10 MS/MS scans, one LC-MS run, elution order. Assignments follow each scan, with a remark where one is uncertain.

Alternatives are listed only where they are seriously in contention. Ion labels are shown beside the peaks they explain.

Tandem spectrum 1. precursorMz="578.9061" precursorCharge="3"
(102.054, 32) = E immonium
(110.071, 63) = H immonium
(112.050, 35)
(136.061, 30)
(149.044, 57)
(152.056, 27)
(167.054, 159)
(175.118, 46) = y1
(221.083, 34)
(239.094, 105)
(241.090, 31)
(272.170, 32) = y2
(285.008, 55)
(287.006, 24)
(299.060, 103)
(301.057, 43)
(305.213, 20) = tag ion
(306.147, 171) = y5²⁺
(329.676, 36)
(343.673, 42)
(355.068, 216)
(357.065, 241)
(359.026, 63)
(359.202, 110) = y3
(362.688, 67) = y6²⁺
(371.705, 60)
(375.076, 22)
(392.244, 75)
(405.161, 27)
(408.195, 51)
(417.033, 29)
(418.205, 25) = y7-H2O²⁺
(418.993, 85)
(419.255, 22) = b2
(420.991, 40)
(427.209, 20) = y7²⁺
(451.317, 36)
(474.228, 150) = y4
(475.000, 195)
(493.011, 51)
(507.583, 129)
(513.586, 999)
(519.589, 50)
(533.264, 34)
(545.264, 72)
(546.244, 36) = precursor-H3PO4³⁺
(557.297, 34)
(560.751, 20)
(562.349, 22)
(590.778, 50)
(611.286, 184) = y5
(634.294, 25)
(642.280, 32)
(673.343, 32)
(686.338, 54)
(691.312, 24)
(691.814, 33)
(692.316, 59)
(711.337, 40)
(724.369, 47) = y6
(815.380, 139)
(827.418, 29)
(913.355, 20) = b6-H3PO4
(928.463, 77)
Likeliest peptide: [TMTpro]-GGS[Phospho]S[Phospho]EELHDSPR
ID confidence: good, 90%
Intensity explained: 21% | Backbone bonds with an ion: 8 of 11 | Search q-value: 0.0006

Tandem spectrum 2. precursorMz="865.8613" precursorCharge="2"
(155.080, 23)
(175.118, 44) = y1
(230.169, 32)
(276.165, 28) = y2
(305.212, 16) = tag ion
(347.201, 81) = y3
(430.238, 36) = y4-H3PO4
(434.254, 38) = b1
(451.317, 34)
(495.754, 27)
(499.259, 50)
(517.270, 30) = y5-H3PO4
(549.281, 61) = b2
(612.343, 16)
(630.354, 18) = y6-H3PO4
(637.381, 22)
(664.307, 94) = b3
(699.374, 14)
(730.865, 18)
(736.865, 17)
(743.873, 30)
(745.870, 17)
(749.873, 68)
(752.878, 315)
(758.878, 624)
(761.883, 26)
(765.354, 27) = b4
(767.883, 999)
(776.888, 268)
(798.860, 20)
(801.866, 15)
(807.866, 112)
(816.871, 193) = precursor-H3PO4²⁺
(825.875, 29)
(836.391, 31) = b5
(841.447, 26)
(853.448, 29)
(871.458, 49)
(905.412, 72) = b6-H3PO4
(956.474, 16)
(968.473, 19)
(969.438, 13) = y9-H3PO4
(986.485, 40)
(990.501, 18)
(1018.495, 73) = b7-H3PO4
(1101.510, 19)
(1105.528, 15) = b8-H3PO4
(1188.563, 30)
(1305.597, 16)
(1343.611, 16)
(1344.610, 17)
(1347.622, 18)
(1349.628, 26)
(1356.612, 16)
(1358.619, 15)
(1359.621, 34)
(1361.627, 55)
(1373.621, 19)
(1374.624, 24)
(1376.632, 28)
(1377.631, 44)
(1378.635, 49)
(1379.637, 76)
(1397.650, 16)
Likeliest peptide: [TMTpro]-EDDTAS[Phospho]IST[Phospho]ATR
ID confidence: good, 95%
Intensity explained: 20% | Backbone bonds with an ion: 8 of 11

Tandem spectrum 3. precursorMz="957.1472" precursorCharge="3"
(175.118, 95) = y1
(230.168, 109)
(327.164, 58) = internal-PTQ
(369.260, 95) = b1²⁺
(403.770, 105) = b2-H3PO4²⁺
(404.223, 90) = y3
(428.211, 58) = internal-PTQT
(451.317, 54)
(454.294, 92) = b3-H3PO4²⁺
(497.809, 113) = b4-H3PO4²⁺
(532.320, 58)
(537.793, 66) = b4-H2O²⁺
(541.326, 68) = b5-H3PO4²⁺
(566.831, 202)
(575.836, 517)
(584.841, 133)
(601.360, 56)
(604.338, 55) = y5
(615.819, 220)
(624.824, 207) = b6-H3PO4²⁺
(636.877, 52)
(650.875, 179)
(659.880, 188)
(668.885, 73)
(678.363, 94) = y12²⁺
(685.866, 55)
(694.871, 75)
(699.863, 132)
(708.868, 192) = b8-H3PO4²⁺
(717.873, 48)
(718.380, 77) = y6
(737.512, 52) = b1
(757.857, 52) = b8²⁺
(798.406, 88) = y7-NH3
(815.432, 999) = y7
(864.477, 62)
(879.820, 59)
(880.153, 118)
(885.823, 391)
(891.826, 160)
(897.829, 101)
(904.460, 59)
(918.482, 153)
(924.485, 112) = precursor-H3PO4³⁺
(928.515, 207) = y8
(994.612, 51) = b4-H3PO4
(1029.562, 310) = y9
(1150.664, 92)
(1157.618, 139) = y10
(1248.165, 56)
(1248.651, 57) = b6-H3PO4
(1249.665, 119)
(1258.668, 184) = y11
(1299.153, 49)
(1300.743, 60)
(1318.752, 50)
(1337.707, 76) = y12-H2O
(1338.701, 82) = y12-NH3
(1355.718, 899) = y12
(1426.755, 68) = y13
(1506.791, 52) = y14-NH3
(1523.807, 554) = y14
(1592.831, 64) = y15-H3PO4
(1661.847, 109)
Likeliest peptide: [TMTpro]-K[TMTpro]S[Phospho]TSSS[Phospho]PAPTQTLPNSITQR
ID confidence: good, 90%
Also possible: [TMTpro]-K[TMTpro]ST[Phospho]SSS[Phospho]PAPTQTLPNSITQR (speculative, 5%)
Localization is not certain.
Intensity explained: 59% | Backbone bonds with an ion: 13 of 19

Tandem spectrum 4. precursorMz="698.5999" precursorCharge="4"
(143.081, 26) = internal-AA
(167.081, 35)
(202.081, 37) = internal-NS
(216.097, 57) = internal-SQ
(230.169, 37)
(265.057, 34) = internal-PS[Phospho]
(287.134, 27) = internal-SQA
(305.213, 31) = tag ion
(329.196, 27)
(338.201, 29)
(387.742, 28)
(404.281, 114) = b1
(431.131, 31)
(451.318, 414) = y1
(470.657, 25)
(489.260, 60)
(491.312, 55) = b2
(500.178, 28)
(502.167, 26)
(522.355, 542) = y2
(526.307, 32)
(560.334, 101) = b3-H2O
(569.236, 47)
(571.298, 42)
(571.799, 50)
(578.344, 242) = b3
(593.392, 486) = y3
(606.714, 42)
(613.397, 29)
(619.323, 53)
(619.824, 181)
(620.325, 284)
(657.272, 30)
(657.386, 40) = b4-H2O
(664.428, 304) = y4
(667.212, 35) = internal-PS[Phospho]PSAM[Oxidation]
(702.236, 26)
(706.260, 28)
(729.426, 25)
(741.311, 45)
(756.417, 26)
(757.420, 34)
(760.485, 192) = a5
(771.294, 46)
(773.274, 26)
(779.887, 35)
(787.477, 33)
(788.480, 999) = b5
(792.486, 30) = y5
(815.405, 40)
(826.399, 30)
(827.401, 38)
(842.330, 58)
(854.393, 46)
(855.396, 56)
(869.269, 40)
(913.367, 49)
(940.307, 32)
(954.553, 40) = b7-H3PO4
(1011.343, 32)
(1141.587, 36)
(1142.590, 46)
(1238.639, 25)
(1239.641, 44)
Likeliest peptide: [TMTpro]-VSSPLPS[Phospho]PSAM[Oxidation]SDAANSQAAAK[TMTpro]
ID confidence: good, 85%
Also possible: something else (speculative, 15%)
Intensity explained: 65% | Backbone bonds with an ion: 9 of 21 | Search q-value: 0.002

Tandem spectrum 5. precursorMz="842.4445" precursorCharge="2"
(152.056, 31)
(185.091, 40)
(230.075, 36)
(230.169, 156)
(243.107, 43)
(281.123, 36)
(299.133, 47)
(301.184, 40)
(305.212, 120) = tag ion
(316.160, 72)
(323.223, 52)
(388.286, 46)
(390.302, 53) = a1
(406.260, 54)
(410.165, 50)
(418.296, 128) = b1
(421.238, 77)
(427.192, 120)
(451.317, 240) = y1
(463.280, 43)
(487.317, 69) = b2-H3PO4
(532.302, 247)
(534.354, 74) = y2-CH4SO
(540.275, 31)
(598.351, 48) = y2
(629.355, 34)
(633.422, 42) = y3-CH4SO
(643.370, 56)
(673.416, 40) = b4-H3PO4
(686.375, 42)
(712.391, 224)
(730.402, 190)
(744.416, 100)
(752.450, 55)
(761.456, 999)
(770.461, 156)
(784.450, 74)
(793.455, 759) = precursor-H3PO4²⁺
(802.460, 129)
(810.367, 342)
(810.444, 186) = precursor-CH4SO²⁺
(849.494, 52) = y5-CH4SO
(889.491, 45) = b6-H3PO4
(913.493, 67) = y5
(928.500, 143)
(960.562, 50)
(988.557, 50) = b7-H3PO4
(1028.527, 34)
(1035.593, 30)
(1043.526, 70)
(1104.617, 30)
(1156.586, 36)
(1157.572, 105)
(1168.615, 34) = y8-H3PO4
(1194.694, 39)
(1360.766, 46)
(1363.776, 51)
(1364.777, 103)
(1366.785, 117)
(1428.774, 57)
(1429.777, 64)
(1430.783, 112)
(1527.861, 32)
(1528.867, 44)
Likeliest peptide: [TMTpro]-IS[Phospho]SVSEVM[Oxidation]K[TMTpro]
ID confidence: fair, 70%
Also possible: [TMTpro]-ISS[Phospho]VSEVM[Oxidation]K[TMTpro] (speculative, 20%); something else (speculative, 10%)
Localization is not certain.

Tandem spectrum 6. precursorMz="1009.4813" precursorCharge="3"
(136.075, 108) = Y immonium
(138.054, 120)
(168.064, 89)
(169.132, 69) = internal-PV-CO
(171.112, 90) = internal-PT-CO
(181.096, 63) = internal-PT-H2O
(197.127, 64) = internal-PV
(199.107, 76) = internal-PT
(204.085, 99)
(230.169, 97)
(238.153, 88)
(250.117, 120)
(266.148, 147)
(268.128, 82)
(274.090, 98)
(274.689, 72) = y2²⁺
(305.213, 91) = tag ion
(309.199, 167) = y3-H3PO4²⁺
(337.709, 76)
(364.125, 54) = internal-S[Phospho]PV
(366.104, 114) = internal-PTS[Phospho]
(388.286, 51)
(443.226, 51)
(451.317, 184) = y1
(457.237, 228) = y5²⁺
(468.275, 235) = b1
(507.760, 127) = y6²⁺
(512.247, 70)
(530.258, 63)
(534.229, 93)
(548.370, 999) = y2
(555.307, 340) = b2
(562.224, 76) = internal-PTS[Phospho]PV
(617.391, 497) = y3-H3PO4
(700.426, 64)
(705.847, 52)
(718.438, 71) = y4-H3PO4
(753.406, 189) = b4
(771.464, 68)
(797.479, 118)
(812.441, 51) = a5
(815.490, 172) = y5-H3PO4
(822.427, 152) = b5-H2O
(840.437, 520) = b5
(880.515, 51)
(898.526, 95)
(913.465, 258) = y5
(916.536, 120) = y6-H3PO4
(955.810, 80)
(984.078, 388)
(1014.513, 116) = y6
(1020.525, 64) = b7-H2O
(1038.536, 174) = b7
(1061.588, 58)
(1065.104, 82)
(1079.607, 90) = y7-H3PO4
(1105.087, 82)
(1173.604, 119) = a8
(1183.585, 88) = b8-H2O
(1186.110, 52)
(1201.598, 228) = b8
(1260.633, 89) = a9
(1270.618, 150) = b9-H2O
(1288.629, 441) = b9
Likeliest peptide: [TMTpro]-YSPTSPTYSPTS[Phospho]PVYTPTS[Phospho]PK[TMTpro]
ID confidence: good, 85%
Also possible: [TMTpro]-YSPTSPTYSPT[Phospho]SPVYTPTS[Phospho]PK[TMTpro] (speculative, 5%)
Localization is not certain.
Intensity explained: 73% | Backbone bonds with an ion: 11 of 20

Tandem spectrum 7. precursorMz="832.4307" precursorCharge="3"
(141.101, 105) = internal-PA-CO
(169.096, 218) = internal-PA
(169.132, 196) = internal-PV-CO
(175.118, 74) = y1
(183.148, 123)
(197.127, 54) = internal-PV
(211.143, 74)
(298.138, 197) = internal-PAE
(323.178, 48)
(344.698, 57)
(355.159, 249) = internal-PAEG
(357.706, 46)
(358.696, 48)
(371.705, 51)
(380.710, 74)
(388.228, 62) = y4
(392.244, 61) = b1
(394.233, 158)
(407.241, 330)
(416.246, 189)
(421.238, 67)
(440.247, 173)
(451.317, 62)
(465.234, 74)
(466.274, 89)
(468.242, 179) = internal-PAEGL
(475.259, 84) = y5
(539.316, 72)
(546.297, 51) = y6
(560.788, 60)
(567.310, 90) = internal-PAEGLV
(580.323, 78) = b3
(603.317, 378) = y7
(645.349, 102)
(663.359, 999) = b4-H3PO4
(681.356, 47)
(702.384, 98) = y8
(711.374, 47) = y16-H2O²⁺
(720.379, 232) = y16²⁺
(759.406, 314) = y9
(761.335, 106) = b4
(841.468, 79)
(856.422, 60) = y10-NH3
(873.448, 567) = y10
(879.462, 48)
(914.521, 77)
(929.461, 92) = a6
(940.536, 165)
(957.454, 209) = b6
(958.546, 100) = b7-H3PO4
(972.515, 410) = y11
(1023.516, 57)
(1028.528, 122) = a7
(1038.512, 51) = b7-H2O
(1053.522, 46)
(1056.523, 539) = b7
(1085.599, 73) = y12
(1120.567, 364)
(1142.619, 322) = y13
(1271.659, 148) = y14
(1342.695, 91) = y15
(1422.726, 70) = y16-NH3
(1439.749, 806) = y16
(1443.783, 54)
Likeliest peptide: [TMTpro]-SSTT[Phospho]PVVPAEGLVNGVGASGGVR
ID confidence: good, 90%
Intensity explained: 73% | Backbone bonds with an ion: 18 of 22 | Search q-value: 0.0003

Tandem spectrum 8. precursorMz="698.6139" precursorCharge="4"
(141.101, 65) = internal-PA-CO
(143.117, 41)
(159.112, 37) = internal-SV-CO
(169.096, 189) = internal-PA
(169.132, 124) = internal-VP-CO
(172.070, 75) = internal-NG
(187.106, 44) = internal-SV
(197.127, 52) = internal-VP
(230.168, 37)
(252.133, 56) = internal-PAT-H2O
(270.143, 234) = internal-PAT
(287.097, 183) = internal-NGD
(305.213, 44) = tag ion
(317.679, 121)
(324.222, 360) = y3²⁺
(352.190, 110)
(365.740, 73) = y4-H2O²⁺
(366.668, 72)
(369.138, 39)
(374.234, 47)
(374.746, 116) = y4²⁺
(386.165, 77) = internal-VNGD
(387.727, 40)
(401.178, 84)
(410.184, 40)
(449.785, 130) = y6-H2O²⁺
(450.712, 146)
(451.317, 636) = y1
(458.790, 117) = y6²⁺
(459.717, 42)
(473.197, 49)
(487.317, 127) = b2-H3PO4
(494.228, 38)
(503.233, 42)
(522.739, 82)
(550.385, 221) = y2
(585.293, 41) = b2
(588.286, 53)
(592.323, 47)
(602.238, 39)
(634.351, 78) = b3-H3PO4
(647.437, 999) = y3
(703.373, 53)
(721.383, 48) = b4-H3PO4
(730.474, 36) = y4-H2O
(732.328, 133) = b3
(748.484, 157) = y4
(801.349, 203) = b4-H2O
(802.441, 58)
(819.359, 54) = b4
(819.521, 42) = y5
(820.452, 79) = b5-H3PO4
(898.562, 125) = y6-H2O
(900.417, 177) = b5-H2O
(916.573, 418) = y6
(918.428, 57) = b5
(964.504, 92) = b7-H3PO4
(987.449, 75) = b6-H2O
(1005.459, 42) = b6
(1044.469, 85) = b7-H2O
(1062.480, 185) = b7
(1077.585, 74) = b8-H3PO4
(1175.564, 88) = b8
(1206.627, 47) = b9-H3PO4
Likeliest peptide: [TMTpro]-S[Phospho]LM[Oxidation]SVSGIESVNGDVPATPVK[TMTpro]
ID confidence: firm, 99%
Intensity explained: 83% | Backbone bonds with an ion: 13 of 20 | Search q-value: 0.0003

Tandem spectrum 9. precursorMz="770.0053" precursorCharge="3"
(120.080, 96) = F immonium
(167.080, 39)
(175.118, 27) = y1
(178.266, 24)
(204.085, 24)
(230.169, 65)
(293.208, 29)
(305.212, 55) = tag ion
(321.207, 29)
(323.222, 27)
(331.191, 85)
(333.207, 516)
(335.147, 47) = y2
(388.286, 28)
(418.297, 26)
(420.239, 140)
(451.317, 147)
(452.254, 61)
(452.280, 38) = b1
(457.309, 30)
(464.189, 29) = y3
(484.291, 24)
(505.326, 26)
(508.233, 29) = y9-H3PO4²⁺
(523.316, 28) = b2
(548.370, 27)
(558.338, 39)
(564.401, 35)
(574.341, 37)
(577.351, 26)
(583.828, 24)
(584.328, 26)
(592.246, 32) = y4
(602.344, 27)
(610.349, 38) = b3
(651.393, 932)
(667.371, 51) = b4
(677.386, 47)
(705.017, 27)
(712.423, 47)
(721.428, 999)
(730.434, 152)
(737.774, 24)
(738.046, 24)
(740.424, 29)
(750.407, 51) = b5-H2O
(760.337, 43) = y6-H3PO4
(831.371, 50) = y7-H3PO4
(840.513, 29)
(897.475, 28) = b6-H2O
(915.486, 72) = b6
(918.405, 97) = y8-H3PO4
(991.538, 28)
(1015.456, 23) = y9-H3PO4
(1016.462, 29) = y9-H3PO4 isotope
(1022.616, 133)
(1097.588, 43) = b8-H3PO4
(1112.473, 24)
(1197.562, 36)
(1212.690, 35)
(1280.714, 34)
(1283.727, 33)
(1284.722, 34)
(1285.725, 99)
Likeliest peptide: [TMTpro]-FASGTFLS[Phospho]PSAS[Phospho]VQEC[Carbamidomethyl]R
ID confidence: good, 95%
Intensity explained: 17% | Backbone bonds with an ion: 9 of 16

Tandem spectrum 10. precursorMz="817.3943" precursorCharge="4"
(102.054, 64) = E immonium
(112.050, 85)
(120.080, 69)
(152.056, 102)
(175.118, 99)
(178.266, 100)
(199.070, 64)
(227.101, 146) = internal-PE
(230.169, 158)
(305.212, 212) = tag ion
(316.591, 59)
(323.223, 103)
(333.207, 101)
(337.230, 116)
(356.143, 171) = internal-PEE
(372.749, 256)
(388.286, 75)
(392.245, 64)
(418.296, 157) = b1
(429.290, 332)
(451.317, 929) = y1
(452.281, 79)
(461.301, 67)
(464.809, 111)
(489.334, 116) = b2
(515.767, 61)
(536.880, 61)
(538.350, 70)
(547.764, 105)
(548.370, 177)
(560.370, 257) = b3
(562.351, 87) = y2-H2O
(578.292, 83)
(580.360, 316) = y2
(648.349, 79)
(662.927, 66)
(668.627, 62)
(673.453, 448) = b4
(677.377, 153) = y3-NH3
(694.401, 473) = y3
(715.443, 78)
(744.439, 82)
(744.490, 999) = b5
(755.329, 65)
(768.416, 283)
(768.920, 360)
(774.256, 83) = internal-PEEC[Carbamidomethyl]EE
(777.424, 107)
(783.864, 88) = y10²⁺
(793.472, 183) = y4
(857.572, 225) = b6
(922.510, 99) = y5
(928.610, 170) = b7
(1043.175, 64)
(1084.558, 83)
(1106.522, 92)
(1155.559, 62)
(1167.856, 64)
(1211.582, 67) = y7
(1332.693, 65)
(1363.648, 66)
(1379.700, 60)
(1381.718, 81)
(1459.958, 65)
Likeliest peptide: [TMTpro]-LAALALASSENSST[Phospho]PEEC[Carbamidomethyl]EEVNEK[TMTpro]
ID confidence: speculative, 30%
Also possible: [TMTpro]-LAALALASS[Phospho]ENSSTPEEC[Carbamidomethyl]EEVNEK[TMTpro] (speculative, 20%); [TMTpro]-LAALALASSENS[Phospho]STPEEC[Carbamidomethyl]EEVNEK[TMTpro] (speculative, 15%); [TMTpro]-LAALALAS[Phospho]SENSSTPEEC[Carbamidomethyl]EEVNEK[TMTpro] (speculative, 15%); something else (speculative, 20%)
Localization is not certain.

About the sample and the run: TMT-labelled peptides enriched for phosphopeptides (pS/pT/pY), fractionated, analysed by LC-MS with a 180 min gradient. Digestion enzyme: trypsin. Ions fragmented via HCD.